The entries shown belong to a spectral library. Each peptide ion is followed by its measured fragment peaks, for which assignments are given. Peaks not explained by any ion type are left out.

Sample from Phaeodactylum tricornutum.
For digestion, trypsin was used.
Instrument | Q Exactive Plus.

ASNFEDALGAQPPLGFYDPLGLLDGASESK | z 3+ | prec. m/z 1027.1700
211.1435	8	int PL
234.1439	26	y2+
268.1645	15	int PLG
273.1183	6	b3+
308.1953	14	int PPL
345.1760	6	y3-H2O+
363.1866	6	y3+
365.2176	12	int PPLG
381.2478	5	int PLGL
420.1855	6	b4+
450.2179	23	y4+
512.2859	13	int PPLGF
521.2538	6	y5+
578.2767	50	y6+
593.8167	13	y12++
609.3608	9	int PLGLLD
646.2430	10	b6-H2O+
647.2353	6	b6-NH3+
664.2538	7	b6+
693.3069	41	y7+
717.2789	7	b7-H2O+
718.2714	10	b7-NH3+
735.2927	11	b7+
806.3860	37	y8+
830.3665	6	b8-H2O+
831.3528	8	b8-NH3+
848.3765	12	b8+
888.3748	5	b9-NH3+
905.3966	8	b9+
919.4711	13	y9+
939.9778	6	y18++
959.4141	6	b10-NH3+
976.4901	49	y10+
979.4957	6	y19-H2O++
988.5027	100	y19++
1043.5265	5	y20-H2O++
1086.4834	5	b11-H2O+
1087.4742	6	b11-NH3+
1089.5802	10	y11+
1104.4921	11	b11+
1168.6189	8	y12-H2O+
1186.6295	92	y12+
1301.6570	23	y13+
1464.7177	15	y14+
1611.7854	5	y15+
1668.8119	11	y16+
1878.9417	6	y18+
Confidence: 99%